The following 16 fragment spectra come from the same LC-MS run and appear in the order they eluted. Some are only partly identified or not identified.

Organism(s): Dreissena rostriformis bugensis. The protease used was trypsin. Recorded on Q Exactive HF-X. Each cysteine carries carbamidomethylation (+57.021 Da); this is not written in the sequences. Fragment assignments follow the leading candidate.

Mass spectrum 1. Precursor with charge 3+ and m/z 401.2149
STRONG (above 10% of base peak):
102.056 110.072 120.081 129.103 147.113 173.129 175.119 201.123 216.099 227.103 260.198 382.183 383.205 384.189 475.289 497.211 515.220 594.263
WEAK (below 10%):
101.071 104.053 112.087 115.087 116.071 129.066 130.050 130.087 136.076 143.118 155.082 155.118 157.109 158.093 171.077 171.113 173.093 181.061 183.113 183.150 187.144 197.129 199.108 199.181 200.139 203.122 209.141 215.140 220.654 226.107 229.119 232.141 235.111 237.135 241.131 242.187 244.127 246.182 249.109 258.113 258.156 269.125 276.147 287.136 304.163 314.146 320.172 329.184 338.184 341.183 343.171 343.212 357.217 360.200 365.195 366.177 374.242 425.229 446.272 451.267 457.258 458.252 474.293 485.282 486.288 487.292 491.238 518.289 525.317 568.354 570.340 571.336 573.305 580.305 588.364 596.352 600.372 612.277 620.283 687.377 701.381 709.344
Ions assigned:
ion	m/z
y1+ +K	147.113
y2+ +L	260.198
y3+ +N	374.242
y4+ +T	475.289
y5+ +I	588.364
y6++ +P	343.212
b4+	515.220
b4++	258.113
b5+ +P	612.277
y1-H2O+	129.103
y1-NH3+	130.087
y2-H2O+	242.187
y3-NH3+	357.217
y4-NH3+	458.252
y5-NH3+	571.336
b3-H2O+	382.183
b4-H2O+	497.211
b4-H2O++	249.109
b5-H2O+	594.263
a1+	102.056
a2+	216.099
int. ITN	329.184
imm R-NH3	112.087
Call: ENRDPITNLK with an M+2 precursor
Match probability: 90%
Cleavages seen: 6 of 9
Precursor neutral mass: 1200.623 Da (M+2 peak)

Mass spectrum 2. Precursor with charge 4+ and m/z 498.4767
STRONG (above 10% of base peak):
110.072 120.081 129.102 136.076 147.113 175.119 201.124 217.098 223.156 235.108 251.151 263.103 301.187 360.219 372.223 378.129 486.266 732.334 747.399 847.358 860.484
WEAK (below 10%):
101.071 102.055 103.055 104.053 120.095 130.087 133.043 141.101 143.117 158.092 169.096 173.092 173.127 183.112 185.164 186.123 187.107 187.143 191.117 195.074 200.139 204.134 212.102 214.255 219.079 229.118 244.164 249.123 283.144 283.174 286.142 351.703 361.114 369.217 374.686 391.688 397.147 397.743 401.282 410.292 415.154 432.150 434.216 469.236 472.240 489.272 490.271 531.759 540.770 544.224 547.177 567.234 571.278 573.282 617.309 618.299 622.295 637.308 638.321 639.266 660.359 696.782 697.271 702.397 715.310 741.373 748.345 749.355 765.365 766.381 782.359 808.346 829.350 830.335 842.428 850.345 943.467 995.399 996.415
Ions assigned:
ion	m/z
y1+ +R	175.119
y3+ +CV	434.216
y4+ +H	571.278
y4++	286.142
y6+ +AV	741.373
y7+ +T	842.428
y8+ +T	943.467
y8++	472.240
y9++ +H	540.770
y10++ +Y	622.295
b2+ +NP	212.102
y1-NH3+	158.092
y9-H2O++	531.759
b2-NH3+	195.074
b14-NH3++	850.345
imm H	110.072
imm F	120.081
imm C(cam)	133.043
imm Y	136.076
Call: NPNNCFYHTTAVHCVR with an M+1 precursor
Match probability: 95%
Cleavages seen: 9 of 15
Precursor neutral mass: 1989.878 Da (M+1 peak)

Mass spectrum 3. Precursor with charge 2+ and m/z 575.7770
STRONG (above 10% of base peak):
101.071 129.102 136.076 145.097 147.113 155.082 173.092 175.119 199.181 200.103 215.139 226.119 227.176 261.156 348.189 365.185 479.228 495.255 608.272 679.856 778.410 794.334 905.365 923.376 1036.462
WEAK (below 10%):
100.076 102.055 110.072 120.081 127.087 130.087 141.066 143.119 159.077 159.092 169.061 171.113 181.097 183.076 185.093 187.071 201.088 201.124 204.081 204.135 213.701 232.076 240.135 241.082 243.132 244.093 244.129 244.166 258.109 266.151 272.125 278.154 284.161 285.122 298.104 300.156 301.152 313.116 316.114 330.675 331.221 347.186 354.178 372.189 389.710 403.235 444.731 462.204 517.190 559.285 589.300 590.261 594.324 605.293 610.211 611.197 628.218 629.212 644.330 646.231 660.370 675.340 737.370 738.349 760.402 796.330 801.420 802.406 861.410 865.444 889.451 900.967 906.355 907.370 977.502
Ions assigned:
ion	m/z
y1+ +K	147.113
y2+ +M	278.154
y3+ +S	365.185
y4+ +N	479.228
y5+ +E	608.272
y7+ +GE	794.334
y8+ +E	923.376
y9+ +L	1036.462
b2+ +LL	227.176
y1-H2O+	129.102
y1-NH3+	130.087
y4-NH3+	462.204
y5-H2O+	590.261
y8-H2O+	905.365
y8-NH3+	906.355
a2+	199.181
int. EGE-H2O	298.104
int. LEG	300.156
int. EGE	316.114
imm E	102.055
Call: LLEGEENSMK with an M+1 precursor
Match probability: 99%
Cleavages seen: 8 of 9
Precursor neutral mass: 1149.539 Da (M+1 peak)

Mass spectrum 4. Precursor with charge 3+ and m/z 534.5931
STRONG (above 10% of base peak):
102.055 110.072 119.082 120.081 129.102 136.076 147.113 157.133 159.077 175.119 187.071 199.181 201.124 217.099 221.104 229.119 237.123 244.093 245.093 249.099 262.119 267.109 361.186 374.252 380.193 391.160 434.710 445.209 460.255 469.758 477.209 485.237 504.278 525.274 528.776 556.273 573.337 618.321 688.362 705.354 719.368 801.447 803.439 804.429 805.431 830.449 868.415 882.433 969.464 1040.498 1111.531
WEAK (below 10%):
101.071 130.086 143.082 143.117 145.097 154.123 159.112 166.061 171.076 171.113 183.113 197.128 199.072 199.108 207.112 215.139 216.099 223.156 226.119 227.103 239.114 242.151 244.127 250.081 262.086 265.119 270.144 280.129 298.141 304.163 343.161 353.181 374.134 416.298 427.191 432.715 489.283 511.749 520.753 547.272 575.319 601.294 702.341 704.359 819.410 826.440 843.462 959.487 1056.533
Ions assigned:
ion	m/z
y1+ +R	175.119
y3+ +KA	374.252
y4+ +D	489.283
y5+ +E	618.321
y6+ +S	705.354
y6++	353.181
y7+ +Y	868.415
y7++	434.710
y8+ +T	969.464
y8++	485.237
y9+ +A	1040.498
y9++	520.753
y10+ +A	1111.531
y10++	556.273
b2+ +FN	262.119
b3+ +E	391.160
y5-NH3+	601.294
y9-H2O++	511.749
y10-H2O++	547.272
b2-NH3+	245.093
b3-NH3+	374.134
int. AAT-H2O	226.119
int. VAA	242.151
int. AAT	244.127
int. NEV	343.161
imm E	102.055
imm F	120.081
imm Y	136.076
Call: FNEVAATYSEDKAR with an M+1 precursor
Match probability: 99%
Cleavages seen: 11 of 13
Precursor neutral mass: 1600.757 Da (M+1 peak)

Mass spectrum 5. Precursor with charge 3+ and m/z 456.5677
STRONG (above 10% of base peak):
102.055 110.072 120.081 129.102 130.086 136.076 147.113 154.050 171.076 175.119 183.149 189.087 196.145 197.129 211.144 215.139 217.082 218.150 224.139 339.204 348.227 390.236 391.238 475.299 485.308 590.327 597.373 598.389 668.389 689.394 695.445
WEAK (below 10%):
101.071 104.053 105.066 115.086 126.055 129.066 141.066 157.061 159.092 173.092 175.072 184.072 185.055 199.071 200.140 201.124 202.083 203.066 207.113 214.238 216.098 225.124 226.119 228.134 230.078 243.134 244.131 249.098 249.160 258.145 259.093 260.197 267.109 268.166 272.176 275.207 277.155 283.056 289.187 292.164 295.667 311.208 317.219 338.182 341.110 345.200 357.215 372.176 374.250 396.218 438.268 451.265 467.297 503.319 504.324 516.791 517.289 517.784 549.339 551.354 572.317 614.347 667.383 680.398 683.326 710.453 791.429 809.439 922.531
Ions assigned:
ion	m/z
y1+ +K	147.113
y2+ +K	275.207
y3+ +Y	438.268
y4+ +L	551.354
y5+ +E	680.398
y6+ +E	809.439
y7+ +L	922.531
b2+ +ND	230.078
y1-H2O+	129.102
y1-NH3+	130.086
y6-H2O+	791.429
y6-H2O++	396.218
y8-H2O++	516.791
a2+	202.083
imm Q	101.071
imm E	102.055
imm Y	136.076
y8-H2O++ 13C	517.289
Call: NDSQLEELYKK with an M+1 precursor
Match probability: 90%
Cleavages seen: 8 of 10
Precursor neutral mass: 1366.681 Da (M+1 peak)

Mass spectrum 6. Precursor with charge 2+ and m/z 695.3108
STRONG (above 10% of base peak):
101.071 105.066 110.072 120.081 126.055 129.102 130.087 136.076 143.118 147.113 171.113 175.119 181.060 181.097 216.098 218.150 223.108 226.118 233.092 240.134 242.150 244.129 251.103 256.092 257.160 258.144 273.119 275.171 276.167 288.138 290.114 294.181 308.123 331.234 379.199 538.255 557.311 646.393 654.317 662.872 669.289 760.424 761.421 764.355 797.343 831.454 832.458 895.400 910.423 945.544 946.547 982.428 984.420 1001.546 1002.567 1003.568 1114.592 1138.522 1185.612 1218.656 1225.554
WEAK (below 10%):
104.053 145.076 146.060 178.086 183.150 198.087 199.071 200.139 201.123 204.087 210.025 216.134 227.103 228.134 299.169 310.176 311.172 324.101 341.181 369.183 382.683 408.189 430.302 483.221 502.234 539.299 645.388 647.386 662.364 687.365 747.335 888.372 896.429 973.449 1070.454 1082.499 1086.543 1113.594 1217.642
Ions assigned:
ion	m/z
y1+ +R	175.119
y4+ +AYE	538.255
y6+ +PE	764.355
y6++	382.683
y7+ +M	895.400
y8+ +S	982.428
y10+ +GV	1138.522
y11+ +S	1225.554
b2+ +YS	251.103
b3+ +G	308.123
y6-NH3+	747.335
b2-H2O+	233.092
b3-H2O+	290.114
a2+	223.108
int. SGV-H2O	226.118
int. SGV	244.129
imm M	104.053
imm Y	136.076
Call: YSGVSMPEAYER with an M+1 precursor
Match probability: 99%
Cleavages seen: 8 of 11
Precursor neutral mass: 1388.607 Da (M+1 peak)

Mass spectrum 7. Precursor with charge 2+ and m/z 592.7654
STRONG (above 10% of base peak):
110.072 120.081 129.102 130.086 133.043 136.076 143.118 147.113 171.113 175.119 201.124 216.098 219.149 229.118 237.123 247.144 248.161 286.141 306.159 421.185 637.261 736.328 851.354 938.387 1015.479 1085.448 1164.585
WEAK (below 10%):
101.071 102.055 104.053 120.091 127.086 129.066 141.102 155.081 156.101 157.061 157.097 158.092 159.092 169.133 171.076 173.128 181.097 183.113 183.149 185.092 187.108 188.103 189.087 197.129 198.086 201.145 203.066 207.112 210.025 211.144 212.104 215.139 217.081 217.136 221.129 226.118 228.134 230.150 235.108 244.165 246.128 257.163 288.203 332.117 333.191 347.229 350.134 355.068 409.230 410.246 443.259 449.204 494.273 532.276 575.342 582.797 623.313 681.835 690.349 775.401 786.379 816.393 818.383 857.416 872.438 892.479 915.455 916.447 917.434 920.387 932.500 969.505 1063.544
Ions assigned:
ion	m/z
y1+ +R	175.119
y2+ +M	306.159
y3+ +D	421.185
y5+ +TD	637.261
y6+ +V	736.328
y7+ +D	851.354
y8+ +S	938.387
y9+ +F	1085.448
b2+ +VF	247.144
b4+ +SD	449.204
y1-NH3+	158.092
y8-H2O+	920.387
a2+	219.149
int. FSD	350.134
imm M	104.053
imm F	120.081
Call: VFSDVTDDMR
Match probability: 99%
Cleavages seen: 8 of 9
Precursor neutral mass: 1183.516 Da

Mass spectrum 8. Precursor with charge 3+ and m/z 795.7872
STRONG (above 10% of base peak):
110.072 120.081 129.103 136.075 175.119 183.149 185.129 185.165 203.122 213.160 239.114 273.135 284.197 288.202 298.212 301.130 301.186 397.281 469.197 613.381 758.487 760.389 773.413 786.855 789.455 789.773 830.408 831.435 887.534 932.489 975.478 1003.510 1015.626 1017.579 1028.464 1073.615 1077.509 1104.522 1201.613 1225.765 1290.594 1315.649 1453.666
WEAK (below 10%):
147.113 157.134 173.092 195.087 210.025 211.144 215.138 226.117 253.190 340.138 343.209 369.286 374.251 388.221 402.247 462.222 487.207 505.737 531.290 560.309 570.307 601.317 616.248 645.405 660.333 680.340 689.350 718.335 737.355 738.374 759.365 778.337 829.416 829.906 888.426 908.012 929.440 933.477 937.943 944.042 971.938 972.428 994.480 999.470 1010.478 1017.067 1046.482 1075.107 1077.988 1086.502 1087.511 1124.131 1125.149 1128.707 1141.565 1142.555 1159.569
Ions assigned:
ion	m/z
y1+ +R	175.119
y6+	645.405
y7+ +I	758.487
y8+ +E	887.534
y9+ +K	1015.626
y10+ +I	1128.707
y11+ +P	1225.765
y11++	613.381
y17++	908.012
y19++ +FA	1017.067
y20++ +I	1073.615
y21++ +T	1124.131
b2+ +HT	239.114
b5+ +IFA	570.307
b10+	1046.482
b11+ +I	1159.569
b10-H2O+	1028.464
b11-H2O+	1141.565
b11-NH3+	1142.555
p-H2O+++	789.455
p-NH3+++	789.773
int. IAV	284.197
int. ATK	301.186
imm H	110.072
imm F	120.081
Call: HTIFASNTSSIPIKEIAVATKR with an M+1 precursor
Match probability: 99%
Cleavages seen: 12 of 21
Precursor neutral mass: 2384.340 Da (M+1 peak)

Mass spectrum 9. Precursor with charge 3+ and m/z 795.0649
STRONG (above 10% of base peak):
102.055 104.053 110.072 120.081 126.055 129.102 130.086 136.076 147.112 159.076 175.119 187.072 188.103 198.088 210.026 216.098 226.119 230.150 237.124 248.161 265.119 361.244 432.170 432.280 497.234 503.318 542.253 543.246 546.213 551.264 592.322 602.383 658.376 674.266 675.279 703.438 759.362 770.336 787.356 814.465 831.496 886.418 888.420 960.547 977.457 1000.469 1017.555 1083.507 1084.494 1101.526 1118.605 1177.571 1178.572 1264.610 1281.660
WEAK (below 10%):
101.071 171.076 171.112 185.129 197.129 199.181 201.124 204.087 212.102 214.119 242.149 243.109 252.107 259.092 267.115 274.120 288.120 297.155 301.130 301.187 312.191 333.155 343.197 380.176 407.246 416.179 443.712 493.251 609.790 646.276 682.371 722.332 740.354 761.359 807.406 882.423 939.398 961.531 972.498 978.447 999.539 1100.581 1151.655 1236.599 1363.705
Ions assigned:
ion	m/z
y1+ +K	147.112
y2+ +T	248.161
y3+ +I	361.244
y4+ +A	432.280
y5+ +A	503.318
y6+ +V	602.383
y7+ +T	703.438
y8+ +Q	831.496
y9+ +E	960.547
y10+ +G	1017.555
y11+ +T	1118.605
y12+ +Y	1281.660
b3+ +MYH	432.170
b4+ +N	546.213
b6+ +GA	674.266
b7+ +L	787.356
b10+ +LSN	1101.526
b10++	551.264
y1-H2O+	129.102
y1-NH3+	130.086
y2-H2O+	230.150
y8-NH3+	814.465
y8-H2O++	407.246
y10-H2O+	999.539
y11-H2O+	1100.581
b7-NH3+	770.336
b8-H2O+	882.423
b10-H2O+	1083.507
b10-NH3+	1084.494
b10-H2O++	542.253
a2+	267.115
a6+	646.276
a7+	759.362
int. TG	159.076
int. VA	171.112
int. AL	185.129
int. GE	187.072
int. LS	201.124
int. YT-CO	237.124
int. GAL	242.149
int. NGA	243.109
int. HN	252.107
int. YT	265.119
int. TGE	288.120
int. YH	301.130
int. TVAA	343.197
int. TGEQ	416.179
imm Q	101.071
imm E	102.055
imm M	104.053
imm H	110.072
imm Y	136.076
Call: MYHNGALLSNYTGEQTVAAITK with an M+1 precursor
Match probability: 99%
Cleavages seen: 16 of 21
Precursor neutral mass: 2382.173 Da (M+1 peak)

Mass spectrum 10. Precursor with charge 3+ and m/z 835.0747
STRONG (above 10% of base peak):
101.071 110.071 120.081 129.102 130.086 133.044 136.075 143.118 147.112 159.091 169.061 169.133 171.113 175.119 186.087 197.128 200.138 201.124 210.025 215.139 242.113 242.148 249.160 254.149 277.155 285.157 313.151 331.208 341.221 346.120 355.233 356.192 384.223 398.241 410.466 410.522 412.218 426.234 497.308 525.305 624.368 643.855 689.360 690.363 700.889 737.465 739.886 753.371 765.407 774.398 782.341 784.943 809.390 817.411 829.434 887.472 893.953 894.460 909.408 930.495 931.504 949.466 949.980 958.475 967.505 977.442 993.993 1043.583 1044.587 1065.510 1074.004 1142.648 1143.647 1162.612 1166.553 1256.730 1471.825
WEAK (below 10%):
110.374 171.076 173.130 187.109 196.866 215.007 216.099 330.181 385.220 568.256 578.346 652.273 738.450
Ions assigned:
ion	m/z
y1+ +R	175.119
y3+ +GV	331.208
y10++	578.346
y11++ +M	643.855
y12++ +N	700.889
y13++ +E	765.407
y14++ +Q	829.434
y15++ +E	893.953
y16++ +E	958.475
y17++ +A	993.993
y18++ +C	1074.004
y20++ +GQ	1166.553
b2+ +AV	171.113
b4+ +GQ	356.192
y16-H2O++	949.466
y16-NH3++	949.980
y18-NH3++	1065.510
a2+	143.118
a3+	200.138
int. VGQ	285.157
int. GQC	346.120
int. IDR	385.220
imm Q	101.071
imm C(cam)	133.044
y15++ 13C	894.460
Call: AVGQCAEEQENMVIIDRLDGVR with an M+1 precursor
Match probability: 99%
Cleavages seen: 12 of 21
Precursor neutral mass: 2502.202 Da (M+1 peak)

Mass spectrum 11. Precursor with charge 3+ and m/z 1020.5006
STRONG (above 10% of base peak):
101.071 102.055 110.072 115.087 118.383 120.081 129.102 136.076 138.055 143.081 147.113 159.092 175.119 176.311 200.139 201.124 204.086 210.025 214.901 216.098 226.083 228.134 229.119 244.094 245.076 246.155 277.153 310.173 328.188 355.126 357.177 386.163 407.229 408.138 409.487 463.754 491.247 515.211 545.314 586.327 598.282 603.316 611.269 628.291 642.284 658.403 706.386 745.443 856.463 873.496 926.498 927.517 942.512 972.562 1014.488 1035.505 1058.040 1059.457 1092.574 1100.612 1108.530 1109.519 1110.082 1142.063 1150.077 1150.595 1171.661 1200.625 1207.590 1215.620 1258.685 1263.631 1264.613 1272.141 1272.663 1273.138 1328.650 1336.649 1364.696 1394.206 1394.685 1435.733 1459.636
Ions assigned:
ion	m/z
y1+ +R	175.119
y5+	545.314
y6+ +L	658.403
y7+ +S	745.443
y8+ +Q	873.496
y9+ +V	972.562
y10+ +Q	1100.612
y11+ +A	1171.661
y11++	586.327
y12+ +S	1258.685
y17++	942.512
y20++ +AND	1092.574
y21++ +D	1150.077
y22++ +M	1215.620
y23++ +L	1272.141
y24++ +E	1336.649
b2+ +AA	143.081
b4+ +EN	386.163
b5+ +E	515.211
b6+ +L	628.291
b10+	1059.457
y8-NH3+	856.463
y23-NH3++	1263.631
b6-NH3+	611.269
a2+	115.087
int. LGG	228.134
int. NEL	357.177
imm Q	101.071
imm E	102.055
Call: AAENELMDANDRLNELSAQVQSLGGQKR with an M+2 precursor
Match probability: 98%
Cleavages seen: 17 of 27
Precursor neutral mass: 3058.480 Da (M+2 peak)

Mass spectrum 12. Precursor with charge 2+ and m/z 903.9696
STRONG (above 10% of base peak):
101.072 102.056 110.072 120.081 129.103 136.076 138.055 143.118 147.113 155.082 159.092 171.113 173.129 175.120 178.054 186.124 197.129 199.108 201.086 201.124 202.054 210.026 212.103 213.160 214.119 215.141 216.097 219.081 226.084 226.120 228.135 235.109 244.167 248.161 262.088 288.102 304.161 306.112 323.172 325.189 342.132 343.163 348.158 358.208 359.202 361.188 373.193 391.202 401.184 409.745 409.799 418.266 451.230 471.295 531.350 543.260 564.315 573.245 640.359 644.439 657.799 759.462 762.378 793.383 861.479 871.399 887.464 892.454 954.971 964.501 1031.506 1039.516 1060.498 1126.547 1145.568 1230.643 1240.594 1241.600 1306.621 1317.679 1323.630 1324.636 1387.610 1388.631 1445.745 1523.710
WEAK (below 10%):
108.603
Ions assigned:
ion	m/z
y1+ +K	147.113
y2+ +T	248.161
y4+ +GI	418.266
y5+ +I	531.350
y6+ +I	644.439
y7+ +D	759.462
y13+	1445.745
b2+ +NV	214.119
b3+ +F	361.188
y1-H2O+	129.103
a2+	186.124
int. NID	343.163
imm Q	101.072
imm E	102.056
imm F	120.081
Call: NVFSQDENIDIIGITK with an M+1 precursor
Match probability: 99%
Cleavages seen: 8 of 15
Precursor neutral mass: 1805.925 Da (M+1 peak)

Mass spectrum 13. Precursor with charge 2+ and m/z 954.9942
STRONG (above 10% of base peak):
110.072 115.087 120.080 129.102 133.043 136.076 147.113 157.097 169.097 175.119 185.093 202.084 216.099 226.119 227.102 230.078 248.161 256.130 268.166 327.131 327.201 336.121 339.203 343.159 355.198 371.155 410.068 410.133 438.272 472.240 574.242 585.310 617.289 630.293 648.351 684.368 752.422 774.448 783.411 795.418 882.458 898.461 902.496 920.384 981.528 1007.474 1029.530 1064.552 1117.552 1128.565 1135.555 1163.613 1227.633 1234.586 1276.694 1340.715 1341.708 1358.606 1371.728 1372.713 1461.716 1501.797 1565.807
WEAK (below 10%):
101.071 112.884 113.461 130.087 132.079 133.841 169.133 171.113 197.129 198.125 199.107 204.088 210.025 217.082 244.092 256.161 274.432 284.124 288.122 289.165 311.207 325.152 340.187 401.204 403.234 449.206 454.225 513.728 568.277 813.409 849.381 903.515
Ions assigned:
ion	m/z
y1+ +K	147.113
y2+ +T	248.161
y6+	648.351
y7+ +F	795.418
y8+ +S	882.458
y9+ +V	981.528
y10+ +M(ox)	1128.565
y11+ +V	1227.633
y12+ +I	1340.715
y14++ +PQ	783.411
b2+ +ND	230.078
b3+ +I	343.159
b5+ +PQ	568.277
y1-H2O+	129.102
y1-NH3+	130.087
b3-H2O+	325.152
a2+	202.084
int. EGT	288.122
int. IPQ	339.203
int. EGTI	401.204
int. PQIV	438.272
int. PQIVM(ox)	585.310
imm Q	101.071
imm F	120.080
y12+ 13C	1341.708
Call: NDIPQIVM(ox)VSFEGTITK with an M+1 precursor
Match probability: 99%
Cleavages seen: 11 of 16
Precursor neutral mass: 1907.974 Da (M+1 peak)

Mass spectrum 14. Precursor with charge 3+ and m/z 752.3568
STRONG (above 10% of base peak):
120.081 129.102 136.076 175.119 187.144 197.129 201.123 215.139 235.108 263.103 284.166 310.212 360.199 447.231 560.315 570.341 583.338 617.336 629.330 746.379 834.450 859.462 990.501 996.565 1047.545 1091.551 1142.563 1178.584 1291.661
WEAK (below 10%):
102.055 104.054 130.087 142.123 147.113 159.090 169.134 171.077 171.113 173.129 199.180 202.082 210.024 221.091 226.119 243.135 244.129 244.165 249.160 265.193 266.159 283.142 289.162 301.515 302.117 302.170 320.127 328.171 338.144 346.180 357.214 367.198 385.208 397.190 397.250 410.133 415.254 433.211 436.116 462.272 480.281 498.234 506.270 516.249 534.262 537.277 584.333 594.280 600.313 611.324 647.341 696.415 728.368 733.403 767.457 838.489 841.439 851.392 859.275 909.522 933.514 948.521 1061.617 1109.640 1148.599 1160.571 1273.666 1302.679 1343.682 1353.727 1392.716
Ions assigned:
ion	m/z
y1+ +K	147.113
y2+ +H	284.166
y3+ +L	397.250
y4+ +W	583.338
y5+ +I	696.415
y6+ +A	767.457
y7+ +A	838.489
y8+ +A	909.522
y9+ +S	996.565
y10+ +L	1109.640
y12+ +DE	1353.727
b2+ +DF	263.103
y1-H2O+	129.102
y1-NH3+	130.087
y2-H2O+	266.159
y11-NH3++	611.324
a2+	235.108
imm E	102.055
imm F	120.081
imm Y	136.076
imm W	159.090
Call: DFYGSSGDADELSAAAIWLHK with an M+2 precursor
Match probability: 99%
Cleavages seen: 12 of 20
Precursor neutral mass: 2254.049 Da (M+2 peak)

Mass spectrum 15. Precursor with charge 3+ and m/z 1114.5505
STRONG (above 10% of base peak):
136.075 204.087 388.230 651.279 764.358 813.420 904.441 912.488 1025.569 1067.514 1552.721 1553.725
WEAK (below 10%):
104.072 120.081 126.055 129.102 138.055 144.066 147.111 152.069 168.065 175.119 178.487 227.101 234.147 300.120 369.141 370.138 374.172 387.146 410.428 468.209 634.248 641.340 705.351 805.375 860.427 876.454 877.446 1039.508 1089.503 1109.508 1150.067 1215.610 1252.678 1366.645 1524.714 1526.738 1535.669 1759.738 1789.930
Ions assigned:
ion	m/z
y1+ +R	175.119
y3+ +NV	388.230
y7+	813.420
y8+ +V	912.488
y9+ +L	1025.569
b6+	805.375
b7+ +V	904.441
b8+ +Y	1067.514
b13+	1552.721
a7+	876.454
int. PE	227.101
int. PSD	300.120
int. PEF	374.172
int. PEFYN	651.279
int. PEFYNI	764.358
imm F	120.081
imm Y	136.075
b13+ 13C	1553.725
Call: QRVEEYVYPSDSVPEFYNILVPNVDNVR with an M+1 precursor
Match probability: 65%
Other possibilities: QRVEEYVYPSDSVPEFYN(deam)ILVPNVDNVR [25%]
Precursor neutral mass: 3340.630 Da (M+1 peak)

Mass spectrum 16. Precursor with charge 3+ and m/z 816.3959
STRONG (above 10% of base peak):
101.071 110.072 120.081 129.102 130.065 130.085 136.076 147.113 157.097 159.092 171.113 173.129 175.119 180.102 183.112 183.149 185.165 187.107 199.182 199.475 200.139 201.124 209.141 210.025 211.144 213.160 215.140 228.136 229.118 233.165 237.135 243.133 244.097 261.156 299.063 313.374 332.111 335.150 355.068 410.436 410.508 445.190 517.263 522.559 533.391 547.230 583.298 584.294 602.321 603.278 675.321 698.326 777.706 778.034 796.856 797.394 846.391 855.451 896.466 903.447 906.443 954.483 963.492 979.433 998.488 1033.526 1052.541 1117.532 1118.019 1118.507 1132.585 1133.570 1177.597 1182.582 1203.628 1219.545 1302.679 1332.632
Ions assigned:
ion	m/z
y1+ +R	175.119
y4+ +FFN	583.298
y5+ +D	698.326
y6+ +V	797.394
y7+ +V	896.466
y8+ +H	1033.526
y8++	517.263
y9+ +V	1132.585
y10+ +A	1203.628
y10++	602.321
y11+ +V	1302.679
y19++	1117.532
b2+ +LP	211.144
a2+	183.149
imm Q	101.071
imm H	110.072
imm F	120.081
imm W	159.092
Call: LPSGEDQNDWVAVHVVDFFNR with an M+3 precursor
Match probability: 95%
Cleavages seen: 10 of 20
Precursor neutral mass: 2446.166 Da (M+3 peak)